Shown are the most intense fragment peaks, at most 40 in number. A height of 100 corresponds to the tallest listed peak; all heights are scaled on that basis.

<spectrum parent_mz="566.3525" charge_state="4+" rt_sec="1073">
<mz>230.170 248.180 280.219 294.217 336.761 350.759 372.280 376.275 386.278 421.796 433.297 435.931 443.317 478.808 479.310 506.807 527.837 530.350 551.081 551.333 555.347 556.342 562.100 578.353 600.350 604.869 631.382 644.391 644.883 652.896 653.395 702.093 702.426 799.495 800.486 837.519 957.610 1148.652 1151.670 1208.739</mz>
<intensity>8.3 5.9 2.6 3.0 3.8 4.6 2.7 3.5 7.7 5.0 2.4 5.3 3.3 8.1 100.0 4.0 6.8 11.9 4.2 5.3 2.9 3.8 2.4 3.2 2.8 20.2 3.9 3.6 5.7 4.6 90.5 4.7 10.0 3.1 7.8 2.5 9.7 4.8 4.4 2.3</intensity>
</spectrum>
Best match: (tmt)-K(tmt)LAADPPVGTPARPGK(tmt), probability 0.99
Modifications: a TMT 6/10/11-plex tag on the N-terminus, a TMT 6/10/11-plex tag on K1 and a TMT 6/10/11-plex tag on K16 | Elemental formula: C94[13C]12H179N24[15N]3O26 | Monoisotopic mass: 2261.3828 Da | Error: -0.9 ppm | Bond coverage: 11 of 15 | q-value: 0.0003 | Observed mass: 2261.381 Da
Matched peaks: 230.17: cleaved tag, 294.22: b1²⁺, 350.76: b2²⁺, 376.28: y1, 386.28: b3²⁺, 421.80: b4²⁺, 433.30: y2, 435.93: y11³⁺, 479.31: b5²⁺, 506.81: y8²⁺, 527.84: b6²⁺, 530.35: y3, 556.34: y9²⁺, 562.10: precursor-NH3⁴⁺, 578.35: b13³⁺, 604.87: y10²⁺, 644.39: y11-H2O²⁺, 644.88: y11-NH3²⁺, 653.40: y11²⁺, 837.52: y6-NH3, 957.61: b5, 1208.74: y10

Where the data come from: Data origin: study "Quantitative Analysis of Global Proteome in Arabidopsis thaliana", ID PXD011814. Sample source (organism): Arabidopsis thaliana. Conditions of this sample: material: seedling. Proteins were digested with trypsin. Peptides were fragmented with HCD and the spectra were recorded on Q Exactive.